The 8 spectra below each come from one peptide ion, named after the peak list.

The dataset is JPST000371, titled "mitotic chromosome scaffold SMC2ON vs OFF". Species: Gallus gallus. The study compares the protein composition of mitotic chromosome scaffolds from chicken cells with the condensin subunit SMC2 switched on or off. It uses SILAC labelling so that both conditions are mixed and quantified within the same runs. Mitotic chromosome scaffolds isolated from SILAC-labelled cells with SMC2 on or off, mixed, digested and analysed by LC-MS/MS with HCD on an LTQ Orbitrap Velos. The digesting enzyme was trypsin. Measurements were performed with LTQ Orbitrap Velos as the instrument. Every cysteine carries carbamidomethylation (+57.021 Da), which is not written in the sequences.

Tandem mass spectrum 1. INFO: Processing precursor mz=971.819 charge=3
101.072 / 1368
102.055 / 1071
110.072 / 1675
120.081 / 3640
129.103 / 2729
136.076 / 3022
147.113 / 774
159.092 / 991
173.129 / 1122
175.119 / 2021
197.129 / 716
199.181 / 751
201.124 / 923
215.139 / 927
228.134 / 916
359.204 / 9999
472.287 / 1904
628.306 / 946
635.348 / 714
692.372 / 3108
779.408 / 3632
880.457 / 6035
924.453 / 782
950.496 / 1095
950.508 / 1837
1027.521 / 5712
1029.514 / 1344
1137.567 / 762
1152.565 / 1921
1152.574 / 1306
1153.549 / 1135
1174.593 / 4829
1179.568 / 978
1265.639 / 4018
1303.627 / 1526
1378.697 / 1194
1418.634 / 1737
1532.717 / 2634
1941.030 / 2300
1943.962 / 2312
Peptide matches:
  SDPATRPAINELLNDEFFTSGYIPSR picked at isotope +3 (99%)
Chemical formula: C129H196N34O43
Residues whose order the peaks leave open: S1-R6, P7-E11, P24-S25
What each peak is:
  175.12 y1
  359.20 y3
  472.29 y4
  635.35 y5
  692.37 y6
  779.41 y7
  880.46 y8
  1027.52 y9
  1174.59 y10
  1303.63 y11
  1418.63 y12
  1532.72 y13
  628.31 b6
  1152.57 b11
  1265.64 b12
  228.13 y4-17^2
  102.06 immonium E
  120.08 immonium F
  136.08 immonium Y

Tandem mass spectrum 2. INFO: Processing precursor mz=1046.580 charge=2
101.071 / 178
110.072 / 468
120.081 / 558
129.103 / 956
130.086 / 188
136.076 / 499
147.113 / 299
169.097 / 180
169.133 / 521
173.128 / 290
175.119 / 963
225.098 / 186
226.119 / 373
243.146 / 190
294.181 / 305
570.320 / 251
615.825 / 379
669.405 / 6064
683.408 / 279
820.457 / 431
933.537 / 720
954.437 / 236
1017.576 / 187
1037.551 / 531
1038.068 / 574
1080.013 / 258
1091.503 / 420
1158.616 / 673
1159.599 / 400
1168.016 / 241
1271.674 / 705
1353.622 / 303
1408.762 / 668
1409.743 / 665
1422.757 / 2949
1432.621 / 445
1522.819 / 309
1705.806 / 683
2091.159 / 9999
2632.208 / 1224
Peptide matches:
  NKIDVLHLSSSIDPGLNIR picked at isotope +1 (90%)
Chemical formula: C91H155N27O29
Source protein: Deoxynucleotidyltransferase terminal interacting protein 2 (DNTTIP2, A0A8V0ZY18)
Residues whose order the peaks leave open: N1-K2, I3-V5, S9-D13, P14-I18
What each peak is:
  175.12 y1
  669.41 y6
  1158.62 y11
  1271.67 y12
  1408.76 y13
  243.15 b2
  570.32 b5
  683.41 b6
  820.46 b7
  933.54 b8
  1422.76 b13
  226.12 b2-17
  1037.55 precursor-17^2
  2091.16 precursor
  110.07 immonium H

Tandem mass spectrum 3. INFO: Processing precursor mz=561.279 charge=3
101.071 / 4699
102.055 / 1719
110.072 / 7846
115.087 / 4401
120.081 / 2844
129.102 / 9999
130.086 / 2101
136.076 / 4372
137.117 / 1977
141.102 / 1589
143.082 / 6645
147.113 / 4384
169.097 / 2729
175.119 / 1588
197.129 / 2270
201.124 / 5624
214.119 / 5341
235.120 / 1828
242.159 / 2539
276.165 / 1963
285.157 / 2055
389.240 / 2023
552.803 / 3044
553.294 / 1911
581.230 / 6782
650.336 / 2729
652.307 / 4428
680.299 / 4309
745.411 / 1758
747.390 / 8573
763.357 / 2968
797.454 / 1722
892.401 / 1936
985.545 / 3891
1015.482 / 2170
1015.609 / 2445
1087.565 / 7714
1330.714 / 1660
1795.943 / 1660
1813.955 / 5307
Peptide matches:
  DVHNDVQQEQVIEK picked at isotope +1 (90%)
Chemical formula: C70H113N21O27
Source protein: Cell division cycle associated 2 (CDCA2, A0A3Q3AKP0)
Residues whose order the peaks leave open: D1-D5, E9-V11, I12-E13
What each peak is:
  147.11 y1
  389.24 y3
  745.41 y6
  581.23 b5
  680.30 b6
  129.10 y1-18
  130.09 y1-17
  652.31 a6
  101.07 immonium Q
  102.06 immonium E
  110.07 immonium H

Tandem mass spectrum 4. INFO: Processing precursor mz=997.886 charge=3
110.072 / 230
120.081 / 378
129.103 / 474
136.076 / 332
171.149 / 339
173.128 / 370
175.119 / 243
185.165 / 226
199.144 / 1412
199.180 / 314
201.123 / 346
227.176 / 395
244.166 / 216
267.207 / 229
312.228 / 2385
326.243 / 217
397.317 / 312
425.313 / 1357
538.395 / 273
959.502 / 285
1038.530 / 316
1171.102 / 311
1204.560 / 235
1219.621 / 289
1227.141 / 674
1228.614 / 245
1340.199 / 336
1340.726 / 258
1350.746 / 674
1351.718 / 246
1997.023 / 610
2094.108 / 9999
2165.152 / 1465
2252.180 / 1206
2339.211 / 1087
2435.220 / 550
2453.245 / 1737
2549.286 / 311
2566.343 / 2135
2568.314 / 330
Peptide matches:
  VVIIINSSAPPQSLQNELKAEEIEQLK picked at isotope +1 (90%)
Chemical formula: C132H224N34O44
Source protein: Nuclear RNA export factor 1 (NXF1, A0A8V0X1Y3)
Residues whose order the peaks leave open: P10-K19, A20-K27
What each peak is:
  959.50 y8
  2094.11 y18
  2165.15 y19
  2252.18 y20
  2339.21 y21
  2453.25 y22
  1227.14 y22^2
  2566.34 y23
  1340.20 y24^2
  199.14 b2
  312.23 b3
  425.31 b4
  538.40 b5
  129.10 y1-18
  2435.22 y22-18
  2549.29 y23-17
  171.15 a2
  397.32 a4
  173.13 internal-SL-28
  199.18 internal-II-28
  201.12 internal-SL
  227.18 internal-II
  326.24 internal-VII

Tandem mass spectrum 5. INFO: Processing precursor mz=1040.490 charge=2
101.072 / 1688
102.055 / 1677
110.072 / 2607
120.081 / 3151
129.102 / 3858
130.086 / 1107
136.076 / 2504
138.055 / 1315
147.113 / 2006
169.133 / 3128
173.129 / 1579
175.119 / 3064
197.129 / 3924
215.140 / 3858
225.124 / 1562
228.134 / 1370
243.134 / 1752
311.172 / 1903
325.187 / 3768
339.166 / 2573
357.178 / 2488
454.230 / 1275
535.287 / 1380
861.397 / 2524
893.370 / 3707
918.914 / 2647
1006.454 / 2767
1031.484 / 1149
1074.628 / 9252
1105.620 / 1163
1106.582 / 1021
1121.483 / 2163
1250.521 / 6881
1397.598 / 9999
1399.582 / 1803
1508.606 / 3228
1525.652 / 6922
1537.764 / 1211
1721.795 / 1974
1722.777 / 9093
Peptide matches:
  EINPVQFEDITEEEEEK picked at isotope +2 (90%)
Chemical formula: C89H136N20O37
Source protein: UTP20 small subunit processome component (UTP20, A0A8V0YC22)
Residues whose order the peaks leave open: E1-I2, T11-E16
What each peak is:
  147.11 y1
  893.37 y7
  1006.45 y8
  1121.48 y9
  1250.52 y10
  1397.60 y11
  1525.65 y12
  1721.80 y14
  861.40 y14^2
  243.13 b2
  357.18 b3
  454.23 b4
  129.10 y1-18
  130.09 y1-17
  1508.61 y12-17
  225.12 b2-18
  339.17 b3-18
  535.29 b5-18
  102.06 a1
  215.14 a2
  169.13 internal-PV-28
  197.13 internal-PV
  228.13 internal-IN
  311.17 internal-NPV
  325.19 internal-INP
  101.07 immonium Q
  120.08 immonium F

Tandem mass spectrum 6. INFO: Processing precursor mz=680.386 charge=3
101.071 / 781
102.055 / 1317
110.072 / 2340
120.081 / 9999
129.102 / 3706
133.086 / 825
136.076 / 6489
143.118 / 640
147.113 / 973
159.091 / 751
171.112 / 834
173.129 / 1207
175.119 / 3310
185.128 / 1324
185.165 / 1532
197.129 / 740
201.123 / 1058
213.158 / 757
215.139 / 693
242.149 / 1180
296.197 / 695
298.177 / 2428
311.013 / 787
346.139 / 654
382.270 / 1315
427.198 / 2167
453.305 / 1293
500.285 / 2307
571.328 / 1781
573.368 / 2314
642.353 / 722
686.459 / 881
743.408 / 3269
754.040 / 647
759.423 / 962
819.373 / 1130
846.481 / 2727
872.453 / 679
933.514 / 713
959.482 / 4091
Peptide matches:
  QLALEVIVTLSETAAAMLR(+10.01) (90%)
Chemical formula: C83[13C]6H157N19[15N]4O28S
Source protein: Importin-5 (IPO5, A0A8V0XP15)
Residues whose order the peaks leave open: Q1-L2, A3-L10, A16-L18
What each peak is:
  185.13 y1
  500.29 y4
  571.33 y5
  642.35 y6
  743.41 y7
  872.45 y8
  959.48 y9
  242.15 b2
  101.07 a1
  102.06 immonium E

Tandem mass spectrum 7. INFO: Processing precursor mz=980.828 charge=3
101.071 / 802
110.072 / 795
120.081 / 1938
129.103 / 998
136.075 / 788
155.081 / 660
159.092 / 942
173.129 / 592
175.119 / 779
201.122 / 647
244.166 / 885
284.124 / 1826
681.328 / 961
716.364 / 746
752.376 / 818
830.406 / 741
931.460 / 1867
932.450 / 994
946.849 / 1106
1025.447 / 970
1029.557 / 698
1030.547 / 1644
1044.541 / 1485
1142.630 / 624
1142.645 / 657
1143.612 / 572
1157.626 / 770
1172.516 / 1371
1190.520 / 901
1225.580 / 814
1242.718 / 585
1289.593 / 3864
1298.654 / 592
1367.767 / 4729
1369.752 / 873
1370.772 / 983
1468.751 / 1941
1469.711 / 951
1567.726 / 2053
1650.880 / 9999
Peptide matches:
  NAHSTAVAGM(+15.99)SFVPGEPLLITNGADNAIR picked at isotope +1 (90%)
Chemical formula: C126H203N37O42S
Residues whose order the peaks leave open: N1-V7, G9-F12, P14-E16, P17-L18, G23-I28
What each peak is:
  175.12 y1
  716.36 y7
  830.41 y8
  931.46 y9
  1044.54 y10
  1157.63 y11
  1367.77 y13
  1650.88 y16
  681.33 b7
  752.38 b8
  1190.52 b12
  1289.59 b13
  1025.45 b11-18
  1172.52 b12-18
  1225.58 b25-17^2
  155.08 internal-PG
  284.12 internal-PGE
  110.07 immonium H
  120.08 immonium F

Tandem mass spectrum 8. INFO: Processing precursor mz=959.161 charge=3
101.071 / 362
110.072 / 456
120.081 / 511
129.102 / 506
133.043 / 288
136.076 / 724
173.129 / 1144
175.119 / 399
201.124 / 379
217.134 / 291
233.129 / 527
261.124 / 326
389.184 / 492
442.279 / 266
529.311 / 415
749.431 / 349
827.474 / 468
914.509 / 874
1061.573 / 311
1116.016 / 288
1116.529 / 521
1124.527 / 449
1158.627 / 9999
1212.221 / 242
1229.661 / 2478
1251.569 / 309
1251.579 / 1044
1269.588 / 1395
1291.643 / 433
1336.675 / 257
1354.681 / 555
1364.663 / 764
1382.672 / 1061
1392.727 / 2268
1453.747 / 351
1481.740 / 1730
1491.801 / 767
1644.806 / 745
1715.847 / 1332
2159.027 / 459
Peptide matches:
  HKGVDVICTDGSIVYAPFSGQLSGPIR picked at isotope +2 (99%)
Chemical formula: C127H201N35O39S
Residues whose order the peaks leave open: H1-I7, C8-S12, G20-Q21, G24-I26
What each peak is:
  175.12 y1
  442.28 y4
  529.31 y5
  827.47 y8
  914.51 y9
  1061.57 y10
  1158.63 y11
  1229.66 y12
  1392.73 y13
  1491.80 y14
  749.43 b7
  1269.59 b12
  1382.67 b13
  1481.74 b14
  1644.81 b15
  1715.85 b16
  1116.53 b21^2
  1251.58 b12-18
  1364.66 b13-18
  1354.68 a13
  1453.75 a14
  173.13 internal-SI-28
  201.12 internal-SI
  389.18 internal-PFSG
  101.07 immonium Q
  110.07 immonium H
  120.08 immonium F
  133.04 immonium C(cam)
  136.08 immonium Y